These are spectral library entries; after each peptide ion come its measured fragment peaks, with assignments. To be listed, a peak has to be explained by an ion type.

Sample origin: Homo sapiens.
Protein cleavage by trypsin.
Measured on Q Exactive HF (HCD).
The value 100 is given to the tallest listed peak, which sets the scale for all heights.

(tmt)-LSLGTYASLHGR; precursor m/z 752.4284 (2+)
110.0716 68 Imm-H
136.0757 14 Imm-Y
158.0925 6 y1-NH3
175.1190 20 y1
195.0877 12 int. HG
230.1703 100 intact tag
232.1404 11 y2
251.1502 8 int. LH
315.2590 27 a1
343.2538 25 b1
352.1726 17 y3-NH3
369.1993 10 y3
402.2914 7 a2
430.2863 31 b2
515.3759 6 a3
543.3702 7 b3
569.3154 6 y5
600.3920 12 b4
640.3527 6 y6
701.4395 19 b5
803.4155 6 y7
864.5029 16 b6
935.5398 16 b7
961.4851 19 y9
1004.5621 13 b8-H2O
1022.5720 24 b8
1074.5697 11 y10
1117.6466 6 b9-H2O
1135.6560 6 b9
1161.6011 29 y11
Probability correct: 99%

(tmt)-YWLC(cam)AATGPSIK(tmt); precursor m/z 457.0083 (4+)
133.0431 20 Imm-C(cam)
159.0917 9 Imm-W
230.1703 83 intact tag
365.2384 13 a1
376.2756 100 y1
393.2335 45 b1
489.3600 19 y2
551.3181 14 a2
576.3922 22 y3
579.3133 43 b2
692.3972 23 b3
852.4275 11 b4
Probability correct: 99%

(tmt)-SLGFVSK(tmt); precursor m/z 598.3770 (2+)
120.0810 6 Imm-F
230.1703 100 intact tag
289.2074 12 a1
317.2022 31 b1
376.2759 21 y1
402.2915 10 a2
430.2864 10 b2
463.3076 27 y2
487.3077 19 b3
562.3763 12 y3
606.3817 16 a4
616.3658 6 b4-H2O
634.3762 30 b4
709.4459 6 y4
733.4451 11 b5
766.4657 15 y5
879.5493 8 y6
Probability correct: 99%

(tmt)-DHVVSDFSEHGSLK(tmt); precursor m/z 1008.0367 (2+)
110.0716 33 Imm-H
195.0876 6 int. HG
209.1396 11 int. HV-CO
230.1702 55 intact tag
237.1345 7 int. HV
345.1970 99 b1
376.2755 30 y1
454.2611 42 a2
482.2561 100 b2
489.3594 16 y2
553.3303 24 a3
567.3083 5 y8^2
576.3914 16 y3
581.3246 57 b3
633.4136 45 y4
652.3963 5 a4
680.3917 29 b4
770.4716 38 y5
882.4520 32 b6
1001.5247 7 a7
1029.5193 7 b7
1030.5278 8 b7 13C
1116.5521 6 b8
1133.6149 11 y8
1227.5807 5 b9-H2O
1245.5946 10 b9
1335.6746 12 y10
1434.7458 11 y11
Probability correct: 99%